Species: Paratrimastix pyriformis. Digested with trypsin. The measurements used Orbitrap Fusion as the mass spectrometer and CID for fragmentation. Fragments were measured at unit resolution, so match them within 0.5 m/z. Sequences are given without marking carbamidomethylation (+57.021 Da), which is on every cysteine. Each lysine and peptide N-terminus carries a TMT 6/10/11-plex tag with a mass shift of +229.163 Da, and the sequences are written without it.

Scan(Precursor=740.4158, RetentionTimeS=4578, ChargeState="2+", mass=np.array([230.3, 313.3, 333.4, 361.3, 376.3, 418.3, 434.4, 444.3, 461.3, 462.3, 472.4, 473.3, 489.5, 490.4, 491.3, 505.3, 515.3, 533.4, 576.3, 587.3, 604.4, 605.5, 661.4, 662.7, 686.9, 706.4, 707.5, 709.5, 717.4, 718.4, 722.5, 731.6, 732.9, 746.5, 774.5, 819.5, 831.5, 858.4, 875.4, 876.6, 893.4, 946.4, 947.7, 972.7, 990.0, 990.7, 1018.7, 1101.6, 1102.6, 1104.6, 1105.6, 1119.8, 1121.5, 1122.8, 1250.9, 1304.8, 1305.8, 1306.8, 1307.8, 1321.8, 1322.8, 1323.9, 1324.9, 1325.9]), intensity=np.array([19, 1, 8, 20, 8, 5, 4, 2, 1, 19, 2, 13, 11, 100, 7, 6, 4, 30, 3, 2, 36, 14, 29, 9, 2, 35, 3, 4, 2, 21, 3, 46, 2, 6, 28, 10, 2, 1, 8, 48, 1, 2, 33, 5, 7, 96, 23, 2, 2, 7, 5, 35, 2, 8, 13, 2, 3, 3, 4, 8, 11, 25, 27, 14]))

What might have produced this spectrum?
MTAAGITDNK
Conf.: 0.99

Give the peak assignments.
y2 = 490.4; b8 = 990.7; y6 = 876.6; p-H2O^2+ = 731.6; b4 = 604.4; y4 = 706.4; y9 = 1119.8; y7 = 947.7; b3 = 533.4; b5 = 661.4; b6 = 774.5; y8 = 1018.7; b1 = 361.3; b2 = 462.3; y2-NH3 = 473.3; y5 = 819.5; y1 = 376.3; a1 = 333.4; b7 = 875.4; b9 = 1104.6; y2 isotope = 491.3; a6 = 746.5; a3 = 505.3; b8-H2O = 972.7; b9 isotope = 1105.6; a2 = 434.4; b3-H2O = 515.3; y4 isotope = 707.5; a4 = 576.3; b2-H2O = 444.3; y2-H2O = 472.4

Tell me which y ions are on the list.
y1, y2, y4, y5, y6, y7, y8 and y9.

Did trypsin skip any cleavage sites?
None.